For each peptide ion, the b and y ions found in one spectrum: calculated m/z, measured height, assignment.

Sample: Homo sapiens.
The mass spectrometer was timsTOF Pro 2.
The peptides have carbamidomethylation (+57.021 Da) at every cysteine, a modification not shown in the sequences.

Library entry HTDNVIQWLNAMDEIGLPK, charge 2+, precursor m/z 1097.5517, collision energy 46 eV
[354.1408] 41 = b3
[414.2711] 100 = y4
[527.3552] 56 = y5
[567.2521] 60 = b5
[680.3362] 56 = b6
[771.4247] 58 = y7
[994.4741] 54 = b8
[1087.5452] 14 = y10
[1292.6382] 14 = b11
[1386.7086] 12 = y12
[1514.7672] 27 = y13

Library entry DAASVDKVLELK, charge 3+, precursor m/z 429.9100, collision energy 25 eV
[365.2471] 78 = y6²⁺
[389.2395] 7 = y3
[422.7606] 81 = y7²⁺
[472.2948] 73 = y8²⁺
[502.3235] 27 = y4
[515.8108] 100 = y9²⁺
[551.3293] 35 = y10²⁺
[586.8479] 6 = y11²⁺
[601.3920] 14 = y5
[844.5139] 23 = y7
[943.5823] 34 = y8

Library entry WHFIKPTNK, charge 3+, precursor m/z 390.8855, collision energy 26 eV
[261.1557] 70 = y2
[324.1455] 56 = b2
[362.2034] 63 = y3
[455.7503] 12 = b7²⁺
[459.2562] 80 = y4
[471.2139] 98 = b3
[584.2980] 49 = b4
[587.3511] 44 = y5
[700.4352] 100 = y6

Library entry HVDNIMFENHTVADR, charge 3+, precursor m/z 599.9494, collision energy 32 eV
[237.1346] 32 = b2
[349.6826] 45 = y6²⁺
[352.1616] 52 = b3
[355.6682] 11 = b6²⁺
[361.1830] 56 = y3
[406.7041] 10 = y7²⁺
[460.2514] 49 = y4
[466.2045] 54 = b4
[471.2254] 36 = y8²⁺
[544.7596] 43 = y9²⁺
[561.2991] 100 = y5
[579.2885] 74 = b5
[610.2798] 37 = y10²⁺
[666.8219] 61 = y11²⁺
[698.3580] 100 = y6
[710.3290] 46 = b6
[781.3568] 46 = y13²⁺
[812.4009] 25 = y7
[941.4435] 44 = y8
[986.4400] 55 = b8
[1088.5120] 24 = y9
[1100.4829] 50 = b9
[1219.5525] 19 = y10

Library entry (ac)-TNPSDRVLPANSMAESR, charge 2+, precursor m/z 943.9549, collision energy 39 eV
[680.3032] 100 = y6
[713.3213] 100 = b6
[962.4360] 46 = y9
[1075.5200] 65 = y10
[1496.7162] 38 = b14
[1625.7588] 40 = b15

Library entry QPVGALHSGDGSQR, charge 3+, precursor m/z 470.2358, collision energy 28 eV
[325.1870] 28 = b3
[352.1979] 17 = b7²⁺
[390.2096] 28 = y3
[422.1888] 74 = y8²⁺
[447.2310] 63 = y4
[478.7309] 51 = y9²⁺
[514.2494] 28 = y10²⁺
[542.7601] 51 = y11²⁺
[562.2580] 56 = y5
[566.3297] 7 = b6
[592.2944] 47 = y12²⁺
[619.2794] 64 = y6
[703.3886] 28 = b7
[706.3115] 100 = y7
[843.3704] 23 = y8

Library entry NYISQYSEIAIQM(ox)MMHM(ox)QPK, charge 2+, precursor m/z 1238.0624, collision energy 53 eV
[278.1135] 65 = b2
[391.1976] 100 = b3
[519.2595] 79 = y4
[606.2882] 18 = b5
[769.3515] 44 = b6
[787.3589] 19 = y6
[856.3835] 19 = b7
[918.3994] 65 = y7
[1193.4934] 35 = y9
[1306.5775] 56 = y10
[1377.6146] 37 = y11
[1490.6986] 39 = y12
[1557.7253] 58 = b13